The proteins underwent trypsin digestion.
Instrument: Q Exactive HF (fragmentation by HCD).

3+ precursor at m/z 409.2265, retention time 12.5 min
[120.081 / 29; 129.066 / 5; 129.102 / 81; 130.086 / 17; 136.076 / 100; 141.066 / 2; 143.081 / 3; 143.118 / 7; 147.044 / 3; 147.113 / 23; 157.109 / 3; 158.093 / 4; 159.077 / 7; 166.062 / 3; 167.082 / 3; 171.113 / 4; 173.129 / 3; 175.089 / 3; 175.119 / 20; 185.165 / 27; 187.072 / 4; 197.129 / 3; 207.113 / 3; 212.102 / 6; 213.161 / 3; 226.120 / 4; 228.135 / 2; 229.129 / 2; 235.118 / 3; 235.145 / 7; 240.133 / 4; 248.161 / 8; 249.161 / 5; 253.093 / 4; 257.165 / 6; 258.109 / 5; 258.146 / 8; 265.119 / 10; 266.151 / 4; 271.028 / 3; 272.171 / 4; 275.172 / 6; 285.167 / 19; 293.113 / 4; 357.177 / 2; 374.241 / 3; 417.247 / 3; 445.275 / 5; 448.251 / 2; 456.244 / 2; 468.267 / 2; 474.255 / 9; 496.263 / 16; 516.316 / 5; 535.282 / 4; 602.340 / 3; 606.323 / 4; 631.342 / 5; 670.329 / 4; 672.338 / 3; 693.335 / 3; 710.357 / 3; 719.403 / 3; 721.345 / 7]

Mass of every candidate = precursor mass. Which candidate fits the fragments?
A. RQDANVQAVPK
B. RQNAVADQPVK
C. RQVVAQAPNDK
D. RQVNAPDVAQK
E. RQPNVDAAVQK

Option: E; peptide: RQPNVDAAVQK.

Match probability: 0.99
Peak identities: y1 at 147.113 | y2 at 275.172 | y3 at 374.241 | y4 at 445.275 | y5 at 516.316 | y6 at 631.342 | y10++ at 535.282 | b2 at 285.167 | b4 at 496.263 | b6 at 710.357 | y1-H2O at 129.102 | y1-NH3 at 130.086 | y2-NH3 at 258.146 | b6-NH3 at 693.335 | a4 at 468.267 | internal DAA at 258.109 | internal VDAA at 357.177